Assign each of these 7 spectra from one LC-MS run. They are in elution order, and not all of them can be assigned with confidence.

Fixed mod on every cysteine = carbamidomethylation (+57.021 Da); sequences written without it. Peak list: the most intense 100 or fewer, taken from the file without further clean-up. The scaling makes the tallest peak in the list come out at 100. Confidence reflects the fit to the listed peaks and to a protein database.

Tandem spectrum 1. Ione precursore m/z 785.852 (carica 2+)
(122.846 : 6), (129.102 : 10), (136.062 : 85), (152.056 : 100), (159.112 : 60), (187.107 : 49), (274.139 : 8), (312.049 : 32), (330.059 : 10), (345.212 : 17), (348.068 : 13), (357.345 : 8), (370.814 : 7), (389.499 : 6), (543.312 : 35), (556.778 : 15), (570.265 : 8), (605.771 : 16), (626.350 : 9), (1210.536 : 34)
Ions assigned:
y3 +PTK	345.212
y5 +PT	543.312
y11	1210.536
y11²⁺	605.771
b2 +SV	187.107
b3 +S	274.139
y1-H2O	129.102
y6-H3PO4	626.350
y11-H3PO4²⁺	556.778
a2	159.112
Leading candidate: SVSSPTSSNT(+79.97)PTPTK
Assignment confidence: 0.65
Competing matches: SVSSPTSS(+79.97)NTPTPTK (confidence 0.10); SVSSPTS(+79.97)SNTPTPTK (confidence 0.10); SVSSPT(+79.97)SSNTPTPTK (confidence 0.05)
Protein: Cytospin-B (SPECC1, Q5M775)
Protein's organism: Homo sapiens

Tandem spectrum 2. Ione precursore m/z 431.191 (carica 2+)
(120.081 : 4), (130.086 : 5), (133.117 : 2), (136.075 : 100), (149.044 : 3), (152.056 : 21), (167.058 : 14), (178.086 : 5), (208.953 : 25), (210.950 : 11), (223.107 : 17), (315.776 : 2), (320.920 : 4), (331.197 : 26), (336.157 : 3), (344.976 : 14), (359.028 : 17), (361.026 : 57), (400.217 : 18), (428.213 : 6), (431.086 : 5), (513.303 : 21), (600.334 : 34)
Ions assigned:
y3 +PSK	331.197
y1-NH3	130.086
y4-H3PO4	400.217
y5-H3PO4	513.303
y6-H3PO4	600.334
a2	223.107
Imm-Y	136.075
Leading candidate: YSLS(+79.97)PSK
Assignment confidence: 0.75
Competing matches: none of these (confidence 0.25)

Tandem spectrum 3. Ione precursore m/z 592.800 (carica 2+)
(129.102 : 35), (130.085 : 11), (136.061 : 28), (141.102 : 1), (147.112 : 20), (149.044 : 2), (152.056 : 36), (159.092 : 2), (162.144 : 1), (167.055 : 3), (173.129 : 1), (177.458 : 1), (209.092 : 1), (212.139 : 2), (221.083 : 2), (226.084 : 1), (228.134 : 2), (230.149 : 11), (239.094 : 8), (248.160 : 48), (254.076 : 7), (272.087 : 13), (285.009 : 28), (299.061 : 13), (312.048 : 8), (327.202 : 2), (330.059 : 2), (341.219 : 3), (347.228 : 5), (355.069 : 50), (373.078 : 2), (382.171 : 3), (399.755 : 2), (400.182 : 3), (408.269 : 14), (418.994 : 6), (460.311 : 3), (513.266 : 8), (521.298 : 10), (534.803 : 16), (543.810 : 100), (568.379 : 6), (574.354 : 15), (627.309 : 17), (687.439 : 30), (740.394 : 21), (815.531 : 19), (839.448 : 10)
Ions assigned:
y1 +K	147.112
y2 +T	248.160
y3 +V	347.228
y4 +L	460.311
y5 +N	574.354
y6 +L	687.439
y7 +K	815.531
y7²⁺	408.269
y1-H2O	129.102
y1-NH3	130.085
y2-H2O	230.149
y7-NH3²⁺	399.755
b3-H3PO4	272.087
b4-H3PO4	400.182
b5-H3PO4	513.266
b6-H3PO4	627.309
b7-H3PO4	740.394
parent-H3PO4²⁺	543.810
internal-LN	228.134
internal-NLV	327.202
internal-LNL	341.219
Leading candidate: S(+79.97)SDKLNLVTK
Assignment confidence: 0.60
Competing matches: SS(+79.97)DKLNLVTK (confidence 0.35)
Protein: WD repeat-containing protein 20 (WDR20, Q8TBZ3)
Protein's organism: Homo sapiens

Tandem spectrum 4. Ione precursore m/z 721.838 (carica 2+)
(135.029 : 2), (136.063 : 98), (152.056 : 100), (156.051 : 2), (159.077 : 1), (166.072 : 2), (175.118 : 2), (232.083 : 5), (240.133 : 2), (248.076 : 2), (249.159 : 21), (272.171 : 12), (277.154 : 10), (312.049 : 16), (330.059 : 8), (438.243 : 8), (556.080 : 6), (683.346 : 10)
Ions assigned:
y1 +R	175.118
y2 +P	272.171
b2 +YI	277.154
y4-H3PO4	438.243
y7-H3PO4	683.346
a2	249.159
Leading candidate: YIASVQGSTPS(+79.97)PR
Assignment confidence: 0.80
Competing matches: none of these (confidence 0.20)

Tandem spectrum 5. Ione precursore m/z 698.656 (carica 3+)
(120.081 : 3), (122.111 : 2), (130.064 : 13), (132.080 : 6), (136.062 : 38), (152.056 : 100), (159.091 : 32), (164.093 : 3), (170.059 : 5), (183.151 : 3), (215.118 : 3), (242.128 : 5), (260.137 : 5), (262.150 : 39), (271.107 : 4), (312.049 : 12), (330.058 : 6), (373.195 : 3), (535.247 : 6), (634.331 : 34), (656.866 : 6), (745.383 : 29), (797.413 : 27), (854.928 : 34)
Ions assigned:
y2 +SR	262.150
y5 +ASD	535.247
y7 +PL	745.383
y7²⁺	373.195
y12²⁺	634.331
y16-H3PO4²⁺	797.413
y17-H3PO4²⁺	854.928
a2	260.137
Imm-W	159.091
Leading candidate: WTDGSLS(+79.97)PPAKEPLASDSR
Assignment confidence: 0.75
Competing matches: WTDGS(+79.97)LSPPAKEPLASDSR (confidence 0.15)
Protein: Rho guanine nucleotide exchange factor 11 (ARHGEF11, O15085)
Protein's organism: Homo sapiens

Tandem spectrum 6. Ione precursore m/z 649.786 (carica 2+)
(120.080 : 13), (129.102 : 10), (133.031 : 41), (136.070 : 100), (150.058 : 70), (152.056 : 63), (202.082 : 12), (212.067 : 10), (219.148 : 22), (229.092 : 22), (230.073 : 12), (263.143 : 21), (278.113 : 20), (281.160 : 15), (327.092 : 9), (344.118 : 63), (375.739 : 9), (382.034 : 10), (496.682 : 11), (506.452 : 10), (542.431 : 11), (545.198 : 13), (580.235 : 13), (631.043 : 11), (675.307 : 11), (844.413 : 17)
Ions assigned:
b2 +DN	230.073
b3 +N	344.118
b2-H2O	212.067
b3-NH3	327.092
a2	202.082
Leading candidate: DNNLS(+79.97)CALRR
Assignment confidence: 0.60
Competing matches: none of these (confidence 0.40)

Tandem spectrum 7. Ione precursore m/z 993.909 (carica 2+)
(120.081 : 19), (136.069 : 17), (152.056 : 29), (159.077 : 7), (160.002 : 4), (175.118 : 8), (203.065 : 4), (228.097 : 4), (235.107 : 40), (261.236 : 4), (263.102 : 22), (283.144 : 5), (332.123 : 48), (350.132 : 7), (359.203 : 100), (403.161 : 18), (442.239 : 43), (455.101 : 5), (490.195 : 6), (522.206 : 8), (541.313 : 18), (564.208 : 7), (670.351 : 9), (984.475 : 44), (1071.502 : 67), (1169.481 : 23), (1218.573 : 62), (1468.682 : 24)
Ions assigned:
y1 +R	175.118
y3 +PS	359.203
y10	1169.481
b2 +DF	263.102
b3 +S	350.132
y4-H3PO4	442.239
y4-H2O	522.206
y5-H3PO4	541.313
y6-H3PO4	670.351
y9-H3PO4	984.475
y10-H3PO4	1071.502
y11-H3PO4	1218.573
b3-H2O	332.123
b4-H2O	403.161
b5-H2O	490.195
a2	235.107
internal-SA	159.077
Imm-F	120.081
Leading candidate: DFSASYFSGEQEVT(+79.97)PSR
Assignment confidence: 0.95
Competing matches: none found
Mods: phosphorylation on T14
Chemical formula: C83H120N21O34P
Calculated mass: 1985.8044 Da
Protein: Centromere protein F (CENPF, P49454)
Protein's organism: Homo sapiens
Order not fixed by the main ion series: D1-F2, A4-F7, S8-T14, P15-S16

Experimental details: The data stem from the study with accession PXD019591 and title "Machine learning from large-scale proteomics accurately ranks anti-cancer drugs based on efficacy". Species sampled: Homo sapiens. Proteomic and phosphoproteomic profiling of a panel of AML, esophageal and hepatocellular carcinoma cell lines, each grown in three independent cultures, to train a machine learning model that ranks anti-cancer drugs by efficacy. Runs are basal profiles without drug treatment. Sample details: material: cancer cell line. Protein digestion was performed with trypsin. Analysis was carried out on Q Exactive Plus.